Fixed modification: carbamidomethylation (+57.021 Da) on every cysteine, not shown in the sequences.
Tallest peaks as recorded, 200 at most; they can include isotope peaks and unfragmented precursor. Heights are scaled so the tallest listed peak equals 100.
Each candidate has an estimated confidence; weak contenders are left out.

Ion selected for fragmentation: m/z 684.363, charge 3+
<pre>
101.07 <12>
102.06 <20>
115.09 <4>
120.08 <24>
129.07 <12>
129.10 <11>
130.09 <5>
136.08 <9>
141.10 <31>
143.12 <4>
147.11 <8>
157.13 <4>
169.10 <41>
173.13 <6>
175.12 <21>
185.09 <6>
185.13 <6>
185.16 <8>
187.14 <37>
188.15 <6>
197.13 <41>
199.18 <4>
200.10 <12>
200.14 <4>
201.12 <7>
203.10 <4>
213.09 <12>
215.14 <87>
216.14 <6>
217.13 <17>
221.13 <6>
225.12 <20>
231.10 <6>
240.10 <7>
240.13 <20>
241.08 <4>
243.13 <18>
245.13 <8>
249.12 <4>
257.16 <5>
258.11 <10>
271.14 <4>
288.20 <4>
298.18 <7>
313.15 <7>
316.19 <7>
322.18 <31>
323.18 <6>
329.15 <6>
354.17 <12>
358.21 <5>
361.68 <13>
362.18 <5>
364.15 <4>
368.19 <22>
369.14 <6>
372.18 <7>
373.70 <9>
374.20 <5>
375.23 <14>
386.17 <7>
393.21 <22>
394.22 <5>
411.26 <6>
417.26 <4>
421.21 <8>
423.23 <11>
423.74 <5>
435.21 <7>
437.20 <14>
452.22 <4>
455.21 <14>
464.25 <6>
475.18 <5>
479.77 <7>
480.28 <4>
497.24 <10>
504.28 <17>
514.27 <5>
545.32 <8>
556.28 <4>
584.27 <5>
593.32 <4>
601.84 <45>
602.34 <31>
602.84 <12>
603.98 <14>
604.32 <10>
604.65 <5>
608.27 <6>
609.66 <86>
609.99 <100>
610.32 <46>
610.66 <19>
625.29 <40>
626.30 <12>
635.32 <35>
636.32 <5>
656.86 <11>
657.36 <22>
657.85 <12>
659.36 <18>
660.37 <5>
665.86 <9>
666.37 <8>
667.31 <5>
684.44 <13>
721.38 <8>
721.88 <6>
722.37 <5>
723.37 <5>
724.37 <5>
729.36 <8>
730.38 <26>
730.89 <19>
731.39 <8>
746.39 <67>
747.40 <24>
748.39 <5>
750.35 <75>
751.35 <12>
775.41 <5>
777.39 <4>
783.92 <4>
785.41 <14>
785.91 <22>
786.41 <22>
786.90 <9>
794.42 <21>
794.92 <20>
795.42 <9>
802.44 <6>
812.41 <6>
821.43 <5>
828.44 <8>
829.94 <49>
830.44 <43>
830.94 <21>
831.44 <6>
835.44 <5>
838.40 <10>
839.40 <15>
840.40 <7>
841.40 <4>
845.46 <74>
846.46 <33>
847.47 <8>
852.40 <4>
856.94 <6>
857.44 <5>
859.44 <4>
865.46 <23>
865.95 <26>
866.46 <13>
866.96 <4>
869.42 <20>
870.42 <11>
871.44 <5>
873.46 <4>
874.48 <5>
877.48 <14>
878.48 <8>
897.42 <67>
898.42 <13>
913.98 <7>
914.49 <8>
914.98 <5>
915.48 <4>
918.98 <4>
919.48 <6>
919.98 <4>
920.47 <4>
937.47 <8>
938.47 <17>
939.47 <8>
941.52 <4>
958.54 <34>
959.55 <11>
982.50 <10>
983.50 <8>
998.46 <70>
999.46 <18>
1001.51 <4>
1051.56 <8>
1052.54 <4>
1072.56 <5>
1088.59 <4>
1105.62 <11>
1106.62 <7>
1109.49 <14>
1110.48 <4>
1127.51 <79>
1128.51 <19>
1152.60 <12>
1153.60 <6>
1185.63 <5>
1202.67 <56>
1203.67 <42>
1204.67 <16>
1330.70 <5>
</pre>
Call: [Gln->pyro-Glu]-QIPAAQEQPFIVSNQNKR
Est. probability: 0.99
Other contenders: n/a
Modifications: cyclisation to pyroglutamate on the N-terminus
Formula: C90H143N27O28
Calculated mass: 2050.0596 Da
Backbone bonds with an ion: 15 of 17
Protein match: Integrin alpha-2 (ITGA2, P17301)
Peaks accounted for: 101.07 imm(Q), 102.06 imm(E), 120.08 imm(F), 175.12 y1, 197.13 a2, 225.12 b2, 240.13 internal PAA, 271.14 internal AAQ, 322.18 b3, 323.18 b3 isotope, 329.15 internal AQE, 358.21 internal PFI, 368.19 internal PAAQ, 373.70 y6++, 374.20 y6++ isotope, 386.17 internal QEQ, 393.21 b4, 394.22 b4 isotope, 417.26 y3, 423.23 y7++, 423.74 y7++ isotope, 464.25 b5, 479.77 y8++, 480.28 y8++ isotope, 497.24 internal PAAQE, 545.32 y4, 593.32 y10-NH3++, 601.84 y10++, 602.34 y10++ isotope, 602.84 y10++ 2nd isotope, 609.66 y16+++, 609.99 y16+++ isotope, 610.32 y16+++ 2nd isotope, 610.66 y16+++ 3rd isotope, 625.29 internal PAAQEQ, 626.30 internal PAAQEQ isotope, 656.86 y11-H2O++, 657.36 y11-NH3++, 657.85 y11-NH3++ isotope, 659.36 y5, 660.37 y5 isotope, 665.86 y11++, 666.37 y11++ isotope, 721.38 y12-H2O++, 721.88 y12-H2O++ isotope, 729.36 y6-NH3, 730.38 y12++, 730.89 y12++ isotope, 731.39 y12++ 2nd isotope, 746.39 y6, 747.40 y6 isotope, 748.39 y6 2nd isotope, 785.41 y13-H2O++, 785.91 y13-NH3++, 786.41 y13-NH3++ isotope, 786.90 y13-NH3++ 2nd isotope, 794.42 y13++, 794.92 y13++ isotope, 795.42 y13++ 2nd isotope, 821.43 y14-NH3++, 828.44 y7-NH3, 829.94 y14++, 830.44 y14++ isotope, 830.94 y14++ 2nd isotope, 831.44 y14++ 3rd isotope, 845.46 y7, 846.46 y7 isotope, 847.47 y7 2nd isotope, 856.94 y15-NH3++, 857.44 y15-NH3++ isotope, 865.46 y15++, 865.95 y15++ isotope, 866.46 y15++ 2nd isotope, 866.96 y15++ 3rd isotope, 913.98 y16++, 914.49 y16++ isotope, 941.52 y8-NH3, 958.54 y8, 959.55 y8 isotope, 1088.59 y9-NH3, 1105.62 y9, 1106.62 y9 isotope, 1185.63 y10-NH3, 1202.67 y10, 1203.67 y10 isotope, 1204.67 y10 2nd isotope

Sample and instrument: The biological material was derived from Homo sapiens. Recorded for this sample: strain: HCC1937; material: cells; extract: HLA class I bound peptides (immunoprecipitation); method: Q Exactive. For these spectra the fragmentation method was HCD.